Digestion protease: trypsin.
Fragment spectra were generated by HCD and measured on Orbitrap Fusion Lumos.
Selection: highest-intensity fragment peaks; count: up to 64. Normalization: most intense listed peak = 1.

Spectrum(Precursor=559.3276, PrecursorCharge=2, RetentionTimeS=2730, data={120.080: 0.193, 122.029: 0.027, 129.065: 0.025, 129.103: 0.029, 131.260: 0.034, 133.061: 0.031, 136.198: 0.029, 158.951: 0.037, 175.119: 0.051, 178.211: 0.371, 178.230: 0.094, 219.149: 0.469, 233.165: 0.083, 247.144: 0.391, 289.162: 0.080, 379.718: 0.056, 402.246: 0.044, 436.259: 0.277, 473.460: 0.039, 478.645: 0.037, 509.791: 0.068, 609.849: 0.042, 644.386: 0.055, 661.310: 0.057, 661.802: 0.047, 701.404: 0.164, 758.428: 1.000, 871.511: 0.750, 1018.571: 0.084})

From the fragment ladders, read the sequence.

Neutral mass 1116.641 Da (precursor m/z 559.3276, 2+).

Here is the y series, read from the C-terminus and starting from water plus a proton (19.018):
y1 175.119: +156.101 = R
y2 289.162: +114.043 = N
y3 402.246: +113.084 = L/I
y? 644.386: +242.140 = a gap that could be E + L/I, or K + N
y? 701.404: +57.018 = G
y? 758.428: +57.024 = G
y? 871.511: +113.083 = L/I
y? 1018.571: +147.060 = F
Step from the final y ion to the whole peptide (MH+): 99.08 = V

From these steps alone: VFLGG[gap 242.140]LNR. Each L may be isoleucine.

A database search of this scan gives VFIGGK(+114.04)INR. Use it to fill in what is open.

The gap of 242.140 is K(+114.04), calculated 242.138.
The peptide's calculated mass is 1116.640 Da.

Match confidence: 0.99
Assignments: 120.08 [imm. F] | 175.12 [y(1)] | 219.15 [a(2)] | 247.14 [b(2)] | 289.16 [y(2)] | 379.72 [y(6) 2+] | 402.25 [y(3)] | 436.26 [y(7) 2+] | 509.79 [y(8) 2+] | 644.39 [y(4)] | 701.40 [y(5)] | 758.43 [y(6)] | 871.51 [y(7)] | 1018.57 [y(8)]